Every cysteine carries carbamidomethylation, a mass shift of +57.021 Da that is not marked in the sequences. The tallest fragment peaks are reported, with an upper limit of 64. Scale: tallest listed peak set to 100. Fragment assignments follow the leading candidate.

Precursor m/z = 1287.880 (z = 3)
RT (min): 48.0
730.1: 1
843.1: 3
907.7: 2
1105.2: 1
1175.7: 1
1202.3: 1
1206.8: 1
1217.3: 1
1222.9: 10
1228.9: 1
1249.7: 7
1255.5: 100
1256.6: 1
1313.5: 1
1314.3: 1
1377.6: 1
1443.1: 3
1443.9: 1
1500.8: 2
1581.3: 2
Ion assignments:
843.1 y17^2
1255.5 parent-98^3
1443.1 y27^2
1500.8 y28^2
Proposed peptide: (+42.01)-S(+79.97)QDT(+79.97)EVDMKDVELNELEPEKQPMNAADGAAAGEK (highly likely, 90%)
Calculated monoisotopic mass: 3860.6047 Da
Intensity explained: 75%
Backbone bonds with an ion: 3 of 33
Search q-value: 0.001
Species: Mus musculus
Residues whose order the peaks leave open: S1-V6, M8-E17, P18-K34

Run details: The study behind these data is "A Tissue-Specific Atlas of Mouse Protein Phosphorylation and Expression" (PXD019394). Sample species: Mus musculus. Recorded for this sample: run type: fraction series; material: testis; extract: phosphopeptides, SCX-IMAC enrichment; fraction: 4. The proteins had been digested by trypsin. Setup: LTQ Orbitrap, CID. Fragment m/z values are accurate only to about 0.5.